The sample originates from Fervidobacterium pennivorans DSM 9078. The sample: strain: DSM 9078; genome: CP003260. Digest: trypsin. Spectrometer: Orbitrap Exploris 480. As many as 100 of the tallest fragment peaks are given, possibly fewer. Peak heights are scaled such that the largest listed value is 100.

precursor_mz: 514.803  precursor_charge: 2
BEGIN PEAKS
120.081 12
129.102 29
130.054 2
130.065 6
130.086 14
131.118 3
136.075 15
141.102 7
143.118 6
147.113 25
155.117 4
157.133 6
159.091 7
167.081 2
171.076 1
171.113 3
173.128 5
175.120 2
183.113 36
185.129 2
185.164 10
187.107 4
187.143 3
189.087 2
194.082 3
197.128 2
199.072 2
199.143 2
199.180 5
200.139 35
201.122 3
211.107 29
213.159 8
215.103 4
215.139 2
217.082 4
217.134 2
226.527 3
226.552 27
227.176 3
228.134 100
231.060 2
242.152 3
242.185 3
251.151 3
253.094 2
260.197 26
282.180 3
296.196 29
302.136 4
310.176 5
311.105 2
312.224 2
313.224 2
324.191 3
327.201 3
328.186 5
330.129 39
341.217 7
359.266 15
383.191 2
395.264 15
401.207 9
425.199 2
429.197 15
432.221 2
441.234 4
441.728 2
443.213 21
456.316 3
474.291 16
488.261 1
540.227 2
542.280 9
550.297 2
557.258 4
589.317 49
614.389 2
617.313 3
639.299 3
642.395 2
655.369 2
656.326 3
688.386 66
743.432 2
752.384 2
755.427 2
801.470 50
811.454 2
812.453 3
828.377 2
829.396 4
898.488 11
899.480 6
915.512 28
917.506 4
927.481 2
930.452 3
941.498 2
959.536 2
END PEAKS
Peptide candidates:
1. LNIVDDVLK - 99%
PTMs: none
Formula: C46H81N11O15
Intensity explained: 65%
Cleavages seen: 8 of 8
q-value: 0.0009
Protein: HAD-superfamily hydrolase, subfamily IIB (Ferpe_1868, H9UEH4)
Residues: 136-144
Neutral mass: 1027.591 Da
Identified fragments:
129.102	y1-18
130.086	y1-17
147.113	y1
185.164	internal IV-28
187.107	internal VD-28
200.139	a2
211.107	b2-17
213.159	internal IV
215.103	internal VD
228.134	b2
231.060	internal DD
242.185	y2-18
260.197	y2
313.224	a3
324.191	b3-17
327.201	internal NIV
328.186	internal IVD
330.129	internal VDD
341.217	b3
359.266	y3
429.197	internal VDDV
443.213	internal IVDD
474.291	y4
589.317	y5
688.386	y6
752.384	b7-17
801.470	y7
898.488	y8-17
915.512	y8